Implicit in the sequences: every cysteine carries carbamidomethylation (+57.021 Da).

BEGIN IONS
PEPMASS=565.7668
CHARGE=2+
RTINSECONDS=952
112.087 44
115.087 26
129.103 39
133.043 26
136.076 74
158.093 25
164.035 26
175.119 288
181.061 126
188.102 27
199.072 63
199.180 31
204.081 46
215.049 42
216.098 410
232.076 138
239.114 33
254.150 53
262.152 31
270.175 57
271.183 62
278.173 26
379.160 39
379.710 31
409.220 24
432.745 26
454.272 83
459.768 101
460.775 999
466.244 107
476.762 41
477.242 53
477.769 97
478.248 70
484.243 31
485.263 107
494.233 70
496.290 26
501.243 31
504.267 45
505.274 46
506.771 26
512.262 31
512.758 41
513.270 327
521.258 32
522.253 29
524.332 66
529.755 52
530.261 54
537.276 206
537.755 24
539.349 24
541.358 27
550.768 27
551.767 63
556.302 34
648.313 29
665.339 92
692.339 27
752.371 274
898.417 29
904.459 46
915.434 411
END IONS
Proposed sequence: SQYSQAGFSR
Estimated probability: 0.99
Next best: -
Molecular formula: C48H71N15O17 | Bond coverage: 9 of 9 | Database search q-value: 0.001 | Protein's organism: Homo sapiens | Observed mass: 1129.519 Da | Termini: one end was not made by the enzyme
Identified fragments: 175.119 y1; 262.152 y2; 409.220 y3; 466.244 y4; 537.276 y5; 665.339 y6; 752.371 y7; 915.434 y8; 522.253 y9^2; 216.098 b2; 379.160 b3; 158.093 y1-NH3; 648.313 y6-NH3; 199.072 b2-NH3; 188.102 a2; 112.087 immonium R-NH3; 136.076 immonium Y

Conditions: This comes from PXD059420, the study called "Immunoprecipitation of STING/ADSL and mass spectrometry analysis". Source organism: Homo sapiens. Recorded for this sample: strain: BT-549; material: cells; genotype: Flag-STING expression; treatment: anti-Flag immunoprecipitation. The proteins had been digested by trypsin. Setup: LTQ Orbitrap Elite, HCD.